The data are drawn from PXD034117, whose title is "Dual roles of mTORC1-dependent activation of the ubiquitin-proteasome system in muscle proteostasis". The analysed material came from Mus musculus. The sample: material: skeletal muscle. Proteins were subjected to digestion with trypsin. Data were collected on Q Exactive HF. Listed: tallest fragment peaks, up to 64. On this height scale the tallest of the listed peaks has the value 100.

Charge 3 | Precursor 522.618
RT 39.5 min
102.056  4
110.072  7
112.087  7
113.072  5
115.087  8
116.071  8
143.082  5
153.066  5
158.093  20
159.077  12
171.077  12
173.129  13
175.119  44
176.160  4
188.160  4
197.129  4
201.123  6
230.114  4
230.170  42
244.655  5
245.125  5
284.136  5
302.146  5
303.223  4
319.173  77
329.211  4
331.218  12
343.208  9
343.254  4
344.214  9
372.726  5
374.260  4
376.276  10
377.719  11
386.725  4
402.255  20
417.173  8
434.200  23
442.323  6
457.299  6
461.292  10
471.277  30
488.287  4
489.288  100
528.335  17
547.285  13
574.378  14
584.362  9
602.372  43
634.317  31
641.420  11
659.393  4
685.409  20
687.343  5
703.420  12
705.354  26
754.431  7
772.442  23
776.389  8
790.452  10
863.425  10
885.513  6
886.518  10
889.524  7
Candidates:
  [+229.1629]-TASLTSAASIDGSR (confident, 99%)
Mods: a TMT 6/10/11-plex tag on the N-terminus; Elemental formula: C61[13C]4H113N18[15N]O25; Theoretical neutral mass: 1564.8260 Da; Share of listed intensity explained: 78%; Bonds covered: 12 of 13; Protein match: Protein NDRG2 (Ndrg2, Q9QYG0); Position in protein: 330-343; Protein's organism: Mus musculus; Neutral mass: 1564.832 Da; Stretches of unproven order: G12-S13
Identified fragments: 112.09 (imm R-17) | 115.09 (internal AA-28) | 143.08 (internal AA) | 158.09 (y1-17) | 159.08 (internal AS) | 173.13 (internal SL-28) | 175.12 (y1) | 201.12 (internal SL) | 230.11 (internal SAA) | 230.17 (intact tag) | 245.13 (y2-17) | 302.15 (y3-17) | 303.22 (a1) | 319.17 (y3) | 331.22 (b1) | 374.26 (a2) | 402.26 (b2) | 417.17 (y4-17) | 434.20 (y4) | 461.29 (a3) | 471.28 (b3-18) | 489.29 (b3) | 547.29 (y5) | 574.38 (a4) | 584.36 (b4-18) | 602.37 (b4) | 634.32 (y6) | 685.41 (b5-18) | 687.34 (y7-18) | 703.42 (b5) | 705.35 (y7) | 772.44 (b6-18) | 776.39 (y8) | 790.45 (b6) | 863.43 (y9)